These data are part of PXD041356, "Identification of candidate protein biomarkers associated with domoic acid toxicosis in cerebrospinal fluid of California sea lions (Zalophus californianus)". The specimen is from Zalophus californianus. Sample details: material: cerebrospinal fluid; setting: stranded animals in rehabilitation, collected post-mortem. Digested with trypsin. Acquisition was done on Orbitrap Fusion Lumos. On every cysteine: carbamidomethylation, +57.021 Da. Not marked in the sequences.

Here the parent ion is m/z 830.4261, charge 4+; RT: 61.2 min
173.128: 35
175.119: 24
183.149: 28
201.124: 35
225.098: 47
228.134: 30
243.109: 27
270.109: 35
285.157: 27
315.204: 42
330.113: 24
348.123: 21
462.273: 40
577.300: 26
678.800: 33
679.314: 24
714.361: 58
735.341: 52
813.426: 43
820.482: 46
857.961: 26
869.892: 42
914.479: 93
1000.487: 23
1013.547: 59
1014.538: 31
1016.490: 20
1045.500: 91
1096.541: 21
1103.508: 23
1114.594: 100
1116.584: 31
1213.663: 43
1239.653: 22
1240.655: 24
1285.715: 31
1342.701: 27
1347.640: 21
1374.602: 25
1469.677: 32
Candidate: LGNQETVVLEAHDLNQNTEVTVTVHDFPAK
Conf.: 90%
Cleavages seen: 11 of 29; Protein: Complement C3 (C3, A0A6J2C6Z1); Taxon: Zalophus californianus; Precursor neutral mass: 3317.675 Da; Order not fixed by the main ion series: L1-N3, Q4-T18, P28-K30
Identified fragments: 201.124 y2-NH3; 285.157 b3; 315.204 y3; 462.273 y4; 577.300 y5; 714.361 y6; 813.426 y7; 914.479 y8; 1013.547 y9; 1114.594 y10; 1213.663 y11; 1342.701 y12